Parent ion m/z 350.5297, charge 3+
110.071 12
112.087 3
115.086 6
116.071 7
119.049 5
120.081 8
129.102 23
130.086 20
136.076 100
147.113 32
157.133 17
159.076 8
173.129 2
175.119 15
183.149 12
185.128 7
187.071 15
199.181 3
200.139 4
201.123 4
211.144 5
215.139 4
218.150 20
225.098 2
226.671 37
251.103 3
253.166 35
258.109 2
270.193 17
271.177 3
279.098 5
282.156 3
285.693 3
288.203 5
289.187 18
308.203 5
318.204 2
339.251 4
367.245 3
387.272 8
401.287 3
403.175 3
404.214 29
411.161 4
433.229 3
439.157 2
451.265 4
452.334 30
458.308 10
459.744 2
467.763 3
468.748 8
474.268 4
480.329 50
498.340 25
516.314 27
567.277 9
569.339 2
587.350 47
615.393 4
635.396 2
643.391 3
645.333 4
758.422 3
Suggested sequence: IADDHPLLR - 90%
Elemental formula: C46H76N14O14
Explained intensity: 23%
Backbone bonds with an ion: 7 of 8
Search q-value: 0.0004
From protein: Stage 0 sporulation protein A homolog (GQ588_07480, A0A857DJ37)
Observed mass: 1048.567 Da
Termini: one end was not made by the enzyme
Residues whose order the peaks leave open: none
Assignments:
imm(H): 110.071
imm(R-NH3): 112.087
a2: 157.133
y1: 175.119
b2: 185.128
y2-H2O: 270.193
y2-NH3: 271.177
y2: 288.203
y5++: 318.204
y3: 401.287
y7++: 433.229
y8-H2O++: 459.744
y8++: 468.748
y4-H2O: 480.329
y4: 498.340
y5: 635.396

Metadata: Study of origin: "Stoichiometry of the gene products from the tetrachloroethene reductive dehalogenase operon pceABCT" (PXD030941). Sample origin: Dehalobacter restrictus. The protease here was trypsin. Instrument: Orbitrap Exploris 480, HCD.